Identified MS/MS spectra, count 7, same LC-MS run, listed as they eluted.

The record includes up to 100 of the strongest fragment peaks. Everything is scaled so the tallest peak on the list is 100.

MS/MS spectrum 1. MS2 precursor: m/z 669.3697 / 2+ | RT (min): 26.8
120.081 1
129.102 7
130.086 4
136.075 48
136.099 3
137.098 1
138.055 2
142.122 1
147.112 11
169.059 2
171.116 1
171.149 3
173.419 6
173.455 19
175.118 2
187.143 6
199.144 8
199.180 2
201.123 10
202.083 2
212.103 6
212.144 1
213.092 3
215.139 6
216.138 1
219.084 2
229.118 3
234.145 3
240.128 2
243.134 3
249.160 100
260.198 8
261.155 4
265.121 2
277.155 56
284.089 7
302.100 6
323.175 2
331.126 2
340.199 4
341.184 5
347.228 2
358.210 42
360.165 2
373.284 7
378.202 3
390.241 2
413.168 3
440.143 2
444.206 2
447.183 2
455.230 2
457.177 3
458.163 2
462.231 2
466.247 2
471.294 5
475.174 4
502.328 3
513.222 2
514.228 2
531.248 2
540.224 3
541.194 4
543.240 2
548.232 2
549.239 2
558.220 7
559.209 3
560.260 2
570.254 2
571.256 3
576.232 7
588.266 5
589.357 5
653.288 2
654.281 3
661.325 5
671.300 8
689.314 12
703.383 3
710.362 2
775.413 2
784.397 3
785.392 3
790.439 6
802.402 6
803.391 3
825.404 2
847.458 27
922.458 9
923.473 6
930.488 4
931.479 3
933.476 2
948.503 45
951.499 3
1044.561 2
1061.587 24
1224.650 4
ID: IYITGSNSEIIK (99%)
Fragment matches: 129.102 y1-H2O, 130.086 y1-NH3, 136.075 imm. Y, 147.112 y1, 187.143 int. IT-CO, 202.083 int. SN, 215.139 int. IT, 243.134 int. EI, 249.160 a2, 260.198 y2, 277.155 b2, 331.126 int. NSE, 373.284 y3, 378.202 int. YIT, 390.241 b3, 466.247 y9-NH3++, 502.328 y4, 589.357 y5, 790.439 y7, 847.458 y8, 930.488 y9-H2O, 931.479 y9-NH3, 948.503 y9, 1044.561 y10-NH3, 1061.587 y10, 1224.650 y11

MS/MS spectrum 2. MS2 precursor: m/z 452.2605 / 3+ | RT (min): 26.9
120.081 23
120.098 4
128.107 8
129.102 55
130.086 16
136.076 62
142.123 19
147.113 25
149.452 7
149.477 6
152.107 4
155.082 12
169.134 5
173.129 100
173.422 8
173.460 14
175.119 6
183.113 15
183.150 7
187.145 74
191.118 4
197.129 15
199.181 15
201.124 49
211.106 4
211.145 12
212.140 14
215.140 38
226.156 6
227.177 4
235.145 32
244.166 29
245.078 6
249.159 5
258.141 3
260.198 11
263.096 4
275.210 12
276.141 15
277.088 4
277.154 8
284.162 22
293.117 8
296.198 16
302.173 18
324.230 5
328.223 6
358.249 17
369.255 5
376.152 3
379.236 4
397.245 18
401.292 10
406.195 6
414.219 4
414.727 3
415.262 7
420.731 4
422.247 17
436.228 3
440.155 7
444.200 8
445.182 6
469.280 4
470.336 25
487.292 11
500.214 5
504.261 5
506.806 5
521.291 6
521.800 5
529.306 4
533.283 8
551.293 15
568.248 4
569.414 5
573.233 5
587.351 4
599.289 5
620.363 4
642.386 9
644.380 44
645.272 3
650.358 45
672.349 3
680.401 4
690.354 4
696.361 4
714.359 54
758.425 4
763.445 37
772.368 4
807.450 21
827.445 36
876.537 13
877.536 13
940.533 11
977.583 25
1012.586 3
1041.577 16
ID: ITVTLIYEM[Oxidation]KK (99%)
Fragment matches: 129.102 y1-H2O, 130.086 y1-NH3, 136.076 imm. Y, 147.113 y1, 187.145 a2, 197.129 b2-H2O, 215.140 b2, 275.210 y2, 276.141 y4++, 284.162 int. TVT-H2O, 296.198 b3-H2O, 302.173 int. TVT, 328.223 int. TLI, 358.249 y3-CH4SO, 397.245 b4-H2O, 414.219 y6++, 415.262 b4, 422.247 y3, 440.155 int. YEM[Oxidation], 487.292 y4-CH4SO, 521.291 y8++, 533.283 y4-H2O, 551.293 y4, 568.248 int. YEM[Oxidation]K, 650.358 y5-CH4SO, 714.359 y5, 763.445 y6-CH4SO, 827.445 y6, 940.533 y7, 1041.577 y8

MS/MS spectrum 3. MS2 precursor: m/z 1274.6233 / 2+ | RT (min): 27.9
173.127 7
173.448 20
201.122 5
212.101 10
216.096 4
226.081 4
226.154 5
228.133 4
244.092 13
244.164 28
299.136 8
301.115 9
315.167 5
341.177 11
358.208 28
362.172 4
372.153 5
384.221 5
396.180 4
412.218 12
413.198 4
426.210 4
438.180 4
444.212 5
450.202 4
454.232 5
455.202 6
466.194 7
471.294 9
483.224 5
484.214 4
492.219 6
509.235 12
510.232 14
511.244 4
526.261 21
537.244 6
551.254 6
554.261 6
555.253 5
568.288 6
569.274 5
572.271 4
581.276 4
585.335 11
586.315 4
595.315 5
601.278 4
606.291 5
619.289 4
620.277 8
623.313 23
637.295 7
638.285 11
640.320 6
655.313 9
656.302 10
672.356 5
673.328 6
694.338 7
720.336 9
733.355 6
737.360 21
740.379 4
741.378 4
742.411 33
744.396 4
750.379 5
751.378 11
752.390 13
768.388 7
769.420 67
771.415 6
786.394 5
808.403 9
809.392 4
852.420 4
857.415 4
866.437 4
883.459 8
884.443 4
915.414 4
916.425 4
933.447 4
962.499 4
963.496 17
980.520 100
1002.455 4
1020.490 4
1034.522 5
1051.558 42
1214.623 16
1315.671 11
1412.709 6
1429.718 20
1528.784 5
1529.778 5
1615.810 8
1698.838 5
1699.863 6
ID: SLNEGATLM[Oxidation]SVNTYAPNPSNINPK (99%)
Fragment matches: 173.127 a2, 201.122 b2, 212.101 int. PN, 216.096 int. NT, 226.081 int. NE-H2O, 226.154 y2-H2O, 228.133 int. LN, 244.092 int. NE, 244.164 y2, 299.136 int. NPS, 301.115 int. NEG, 315.167 b3, 341.177 y3-NH3, 358.208 y3, 372.153 int. NEGA, 412.218 int. PSNI, 444.212 b4, 450.202 int. NTYA, 471.294 y4, 483.224 b5-H2O, 510.232 int. PNPSN, 526.261 int. PSNIN, 554.261 b6-H2O, 572.271 b6, 585.335 y5, 623.313 int. PNPSNI, 655.313 b7-H2O, 656.302 b7-NH3, 672.356 y6, 673.328 b7, 752.390 y7-NH3, 768.388 b8-H2O, 769.420 y7, 786.394 b8, 808.403 y15++, 866.437 y8-NH3, 883.459 y8, 915.414 b9-H2O, 916.425 b9-NH3, 933.447 b9, 962.499 y9-H2O, 963.496 y9-NH3, 980.520 y9, 1002.455 b10-H2O, 1034.522 y10-NH3, 1051.558 y10, 1214.623 y11, 1315.671 y12, 1429.718 y13, 1528.784 y14, 1529.778 y14 M+1, 1615.810 y15, 1698.838 y16-CH4SO

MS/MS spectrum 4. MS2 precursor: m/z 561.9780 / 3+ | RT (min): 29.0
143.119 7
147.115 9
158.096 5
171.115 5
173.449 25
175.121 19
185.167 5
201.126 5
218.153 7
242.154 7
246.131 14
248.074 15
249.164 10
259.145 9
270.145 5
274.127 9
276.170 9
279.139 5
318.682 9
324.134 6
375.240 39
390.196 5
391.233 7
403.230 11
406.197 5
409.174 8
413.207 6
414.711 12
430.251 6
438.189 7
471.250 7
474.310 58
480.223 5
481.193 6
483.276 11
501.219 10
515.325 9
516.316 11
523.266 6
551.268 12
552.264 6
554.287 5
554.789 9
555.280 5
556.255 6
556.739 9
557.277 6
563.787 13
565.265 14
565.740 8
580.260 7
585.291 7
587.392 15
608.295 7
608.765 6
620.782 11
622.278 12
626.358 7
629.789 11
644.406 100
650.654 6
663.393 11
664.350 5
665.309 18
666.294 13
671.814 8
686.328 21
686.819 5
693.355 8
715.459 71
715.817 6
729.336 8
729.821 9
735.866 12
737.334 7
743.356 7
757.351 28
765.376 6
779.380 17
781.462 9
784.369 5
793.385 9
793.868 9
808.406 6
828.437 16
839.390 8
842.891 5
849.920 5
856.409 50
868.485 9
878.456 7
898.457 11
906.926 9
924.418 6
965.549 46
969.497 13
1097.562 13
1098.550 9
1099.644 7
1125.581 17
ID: YLNGHGDVIAGLVVTR (99%)
Fragment matches: 158.096 y1-NH3, 175.121 y1, 242.154 int. IAG, 249.164 a2, 259.145 b2-H2O, 276.170 y2, 375.240 y3, 474.310 y4, 585.291 b5, 587.392 y5, 644.406 y6, 715.459 y7, 729.336 a7, 757.351 b7, 839.390 b8-NH3, 856.409 b8, 969.497 b9, 1097.562 b11, 1099.644 y11
Another precursor seems to contribute: KLSSVEISC[Carbamidomethyl]IC[Carbamidomethyl]PSHGLIWR/4 at m/z 561.29, with 515.325 b5, 781.462 y6, 868.485 y7, 965.549 y8, 1125.581 y9

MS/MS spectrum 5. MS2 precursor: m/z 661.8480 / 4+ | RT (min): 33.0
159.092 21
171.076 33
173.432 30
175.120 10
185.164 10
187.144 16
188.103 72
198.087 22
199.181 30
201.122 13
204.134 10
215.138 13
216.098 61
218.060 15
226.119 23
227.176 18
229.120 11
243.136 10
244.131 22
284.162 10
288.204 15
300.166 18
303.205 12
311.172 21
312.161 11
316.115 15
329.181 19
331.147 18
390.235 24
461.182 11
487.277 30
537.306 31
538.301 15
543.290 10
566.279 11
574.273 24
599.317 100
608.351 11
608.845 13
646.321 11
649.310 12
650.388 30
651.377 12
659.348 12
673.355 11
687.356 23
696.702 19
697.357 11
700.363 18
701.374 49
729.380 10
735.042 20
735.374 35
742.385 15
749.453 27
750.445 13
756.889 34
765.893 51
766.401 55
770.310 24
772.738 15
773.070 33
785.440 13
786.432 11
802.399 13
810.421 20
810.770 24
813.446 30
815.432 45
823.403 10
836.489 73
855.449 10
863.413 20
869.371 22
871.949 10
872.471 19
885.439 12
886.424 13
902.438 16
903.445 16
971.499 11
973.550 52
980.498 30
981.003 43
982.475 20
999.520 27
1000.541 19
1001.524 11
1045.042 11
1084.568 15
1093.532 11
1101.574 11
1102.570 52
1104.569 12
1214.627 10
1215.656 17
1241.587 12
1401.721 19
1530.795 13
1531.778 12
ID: NTLIDKGC[Carbamidomethyl]IVEGEIEHSVIFSGVK (99%)
Fragment matches: 187.144 int. TL-CO, 188.103 a2, 198.087 b2-H2O, 199.181 int. LI-CO, 215.138 int. TL, 216.098 b2, 218.060 int. GC[Carbamidomethyl], 227.176 int. LI, 229.120 int. ID, 243.136 int. EI, 244.131 int. DK, 303.205 y3, 311.172 b3-H2O, 312.161 b3-NH3, 316.115 int. EGE, 329.181 b3, 390.235 y4, 461.182 int. DKGC[Carbamidomethyl], 487.277 y9++, 537.306 y5, 543.290 y10-NH3++, 608.351 y11++, 650.388 y6, 696.702 y19+++, 701.374 y13++, 735.042 y20+++, 735.374 y20+++ M+1, 749.453 y7, 756.889 y14-H2O++, 765.893 y14++, 766.401 y14++ M+1, 772.738 y21+++, 773.070 y21+++ M+1, 810.421 y22+++, 815.432 y15++, 836.489 y8, 902.438 b8, 903.445 b8 M+1, 971.499 y18-H2O++, 973.550 y9, 980.498 y18++, 981.003 y18++ M+1, 1084.568 y10-H2O, 1093.532 y20-NH3++, 1102.570 y10, 1215.656 y11, 1401.721 y13, 1530.795 y14

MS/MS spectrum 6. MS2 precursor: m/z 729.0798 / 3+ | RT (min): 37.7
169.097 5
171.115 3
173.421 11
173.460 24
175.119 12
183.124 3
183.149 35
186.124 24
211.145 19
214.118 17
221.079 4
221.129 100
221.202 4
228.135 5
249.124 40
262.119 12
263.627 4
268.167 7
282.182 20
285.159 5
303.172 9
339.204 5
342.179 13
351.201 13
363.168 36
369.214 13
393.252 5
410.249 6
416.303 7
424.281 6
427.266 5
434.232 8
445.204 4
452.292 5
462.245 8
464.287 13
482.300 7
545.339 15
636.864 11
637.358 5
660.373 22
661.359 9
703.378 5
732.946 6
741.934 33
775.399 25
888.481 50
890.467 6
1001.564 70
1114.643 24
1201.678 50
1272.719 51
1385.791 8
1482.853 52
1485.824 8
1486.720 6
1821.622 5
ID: TFNVAGLPIASIIIDDEKLR (99%)
Fragment matches: 171.115 int. VA, 175.119 y1, 183.149 int. LP-CO, 186.124 int. NV-CO, 211.145 int. LP, 214.118 int. NV, 221.129 a2, 228.135 int. VAG, 249.124 b2, 262.119 int. FN, 268.167 int. GLP, 282.182 int. PIA, 285.159 int. NVA, 339.204 int. AGLP, 342.179 int. NVAG, 363.168 b3, 369.214 int. PIAS, 416.303 y3, 445.204 b4-NH3, 482.300 int. PIASI, 545.339 y4, 636.864 y11++, 660.373 y5, 703.378 b7, 741.934 y13++, 775.399 y6, 888.481 y7, 1001.564 y8, 1114.643 y9, 1201.678 y10, 1272.719 y11, 1385.791 y12, 1482.853 y13

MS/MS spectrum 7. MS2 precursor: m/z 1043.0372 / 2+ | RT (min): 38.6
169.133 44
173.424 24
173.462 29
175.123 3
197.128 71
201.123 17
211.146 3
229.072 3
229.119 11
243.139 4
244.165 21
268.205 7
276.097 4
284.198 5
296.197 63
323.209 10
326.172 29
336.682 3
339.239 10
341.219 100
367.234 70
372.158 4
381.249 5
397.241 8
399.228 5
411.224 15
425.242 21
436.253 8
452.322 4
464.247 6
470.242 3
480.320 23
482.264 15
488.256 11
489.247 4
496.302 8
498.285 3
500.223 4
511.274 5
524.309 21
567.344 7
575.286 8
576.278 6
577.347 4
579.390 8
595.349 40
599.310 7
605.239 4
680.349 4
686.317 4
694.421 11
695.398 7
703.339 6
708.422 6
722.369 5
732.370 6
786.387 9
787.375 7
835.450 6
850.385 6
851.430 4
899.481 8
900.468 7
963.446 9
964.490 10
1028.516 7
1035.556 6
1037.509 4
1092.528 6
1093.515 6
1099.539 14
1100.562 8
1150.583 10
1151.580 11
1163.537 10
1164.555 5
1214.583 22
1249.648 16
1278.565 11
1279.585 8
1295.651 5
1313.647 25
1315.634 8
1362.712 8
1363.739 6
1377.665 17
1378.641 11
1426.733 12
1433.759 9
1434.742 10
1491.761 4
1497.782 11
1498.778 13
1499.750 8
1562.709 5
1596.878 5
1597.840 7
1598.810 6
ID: DIPVVAIVDAELM[Oxidation]QSM[Oxidation]PPK (99%)
Fragment matches: 201.123 a2, 229.119 b2, 244.165 y2, 284.198 int. VAI, 296.197 int. PVV, 323.209 y3-H2O, 326.172 b3, 341.219 y3, 367.234 int. PVVA, 399.228 int. AIVD, 425.242 b4, 470.242 y4-H2O, 480.320 int. PVVAI, 488.256 y4, 524.309 b5, 575.286 y5, 579.390 int. PVVAIV, 595.349 b6, 686.317 y6-NH3, 703.339 y6, 708.422 b7, 786.387 y7-CH4SO, 850.385 y7, 963.446 y8, 1028.516 y9-CH4SO, 1163.537 y10, 1214.583 y11-CH4SO, 1278.565 y11, 1313.647 y12-CH4SO, 1377.665 y12, 1426.733 y13-CH4SO, 1597.840 b15

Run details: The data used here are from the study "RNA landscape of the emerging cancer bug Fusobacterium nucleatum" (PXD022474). Species sampled: Fusobacterium nucleatum subsp. nucleatum ATCC 23726. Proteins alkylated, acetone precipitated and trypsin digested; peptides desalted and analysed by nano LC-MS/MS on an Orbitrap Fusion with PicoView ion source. The enzyme used for digestion was trypsin. Instrument used: Orbitrap Fusion. Fragmentation used: HCD.